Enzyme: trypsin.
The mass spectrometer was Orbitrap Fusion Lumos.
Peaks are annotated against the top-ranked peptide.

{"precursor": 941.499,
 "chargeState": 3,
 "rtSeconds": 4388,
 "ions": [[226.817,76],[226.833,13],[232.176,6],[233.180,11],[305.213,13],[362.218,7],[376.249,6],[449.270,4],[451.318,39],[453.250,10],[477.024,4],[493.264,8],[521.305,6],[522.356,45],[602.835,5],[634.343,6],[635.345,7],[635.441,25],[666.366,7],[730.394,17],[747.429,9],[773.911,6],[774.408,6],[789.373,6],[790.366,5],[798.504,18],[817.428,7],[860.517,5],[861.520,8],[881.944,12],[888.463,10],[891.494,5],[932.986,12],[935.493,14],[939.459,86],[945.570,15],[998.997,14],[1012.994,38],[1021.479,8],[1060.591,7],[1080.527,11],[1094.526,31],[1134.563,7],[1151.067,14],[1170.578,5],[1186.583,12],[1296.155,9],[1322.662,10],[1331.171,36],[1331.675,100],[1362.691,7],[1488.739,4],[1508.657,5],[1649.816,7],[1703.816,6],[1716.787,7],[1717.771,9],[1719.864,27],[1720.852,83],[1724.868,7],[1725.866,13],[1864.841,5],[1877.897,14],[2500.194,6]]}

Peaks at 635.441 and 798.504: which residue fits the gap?
It works out to 163.063, which fits tyrosine (Y) (residue mass 163.063).

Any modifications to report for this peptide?
Yes, it bears a TMTpro tag on the N-terminus and a TMTpro tag on K19.

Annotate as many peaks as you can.
451.318 y1 +K(tmtpro)
522.356 y2 +A
635.441 y3 +L
798.504 y4 +Y
945.570 y5 +F
1060.591 y6 +D
376.249 b1 +(tmtpro)-A
453.250 b5^2
666.366 b9^2
730.394 b10^2 +Q
773.911 b11^2 +S
817.428 b12^2 +S
881.944 b13^2 +E
1877.897 b14 +D
939.459 b14^2
1012.994 b15^2 +F
1094.526 b16^2 +Y
1151.067 b17^2 +L
1186.583 b18^2 +A
888.463 b5-NH3
493.264 b6-NH3^2
935.493 parent-H2O^3
305.213 whole tag
774.408 b11^2 M+1

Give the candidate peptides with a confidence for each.
(tmtpro)-ANQMRPMVVQSSEDFYLAK(tmtpro) [very high, 99%]

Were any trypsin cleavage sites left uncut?
No, none.